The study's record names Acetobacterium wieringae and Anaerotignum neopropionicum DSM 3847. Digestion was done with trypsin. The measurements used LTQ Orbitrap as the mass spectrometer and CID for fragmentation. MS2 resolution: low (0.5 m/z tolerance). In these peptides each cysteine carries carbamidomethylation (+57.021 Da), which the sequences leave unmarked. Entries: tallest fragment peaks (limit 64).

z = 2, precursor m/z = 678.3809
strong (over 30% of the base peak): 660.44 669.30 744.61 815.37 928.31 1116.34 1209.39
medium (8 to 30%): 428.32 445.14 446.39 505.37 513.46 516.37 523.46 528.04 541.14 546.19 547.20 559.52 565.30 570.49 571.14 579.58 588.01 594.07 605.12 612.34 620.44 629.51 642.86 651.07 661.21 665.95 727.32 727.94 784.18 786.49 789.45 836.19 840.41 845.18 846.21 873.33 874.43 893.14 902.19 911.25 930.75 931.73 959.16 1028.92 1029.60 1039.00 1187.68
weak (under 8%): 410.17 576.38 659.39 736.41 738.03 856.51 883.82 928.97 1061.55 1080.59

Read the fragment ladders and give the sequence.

The precursor, m/z 678.3809 with charge state 2+, has neutral mass 1354.747 Da.

y series, C-terminal end first, starting from the mass of water plus a proton (19.018):
y ion 445.14: +426.12 = an open gap
y ion 516.37: +71.23 = A
y ion 629.51: +113.14 = L/I
y ion 744.61: +115.10 = D
y ion 815.37: +70.76 = A
y ion 928.31: +112.94 = L/I
y ion 1029.60: +101.29 = T
y ion 1116.34: +86.74 = S
y ion 1187.68: +71.34 = A
Gap from the last y ion to MH+: 168.07 = possibly A + P (order not shown)

b series (read from the N-terminus; start 1.007, a proton):
b ion 541.14: +540.13 = an open gap
b ion 727.32: +186.18 = possibly W, or A + D, or E + G, or S + V (order not shown)
b ion 840.41: +113.09 = L/I
b ion 1209.39: +368.98 = an open gap
The whole peptide (MH+ - H2O) lies 128.35 above the last b ion, matching K/Q

Between the cleavages of b 1209.39 and y 445.14, by the precursor mass: 297.77 = an open gap

That gives {168.07}ASTLADLA{297.77}(K/Q); these steps do not settle the rest. L = Leu or Ile.

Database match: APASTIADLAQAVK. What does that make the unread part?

- AP: calculated 168.090, observed 168.07
- QAV: calculated 298.164, observed 297.77
Calculated mass 1354.746 Da; observed 1354.747 Da.

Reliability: 99%
Peak identities:
mz,ion
815.37,y8
669.30,precursor-H2O++
928.31,y9
1209.39,b13
744.61,y7
1116.34,y11
1029.60,y10
629.51,y6
516.37,y5
541.14,b6
1187.68,y12
727.32,b8
642.86,y13++
445.14,y4
840.41,b9
612.34,b7 or y6-NH3
428.32,b5 or y4-NH3
410.17,b5-H2O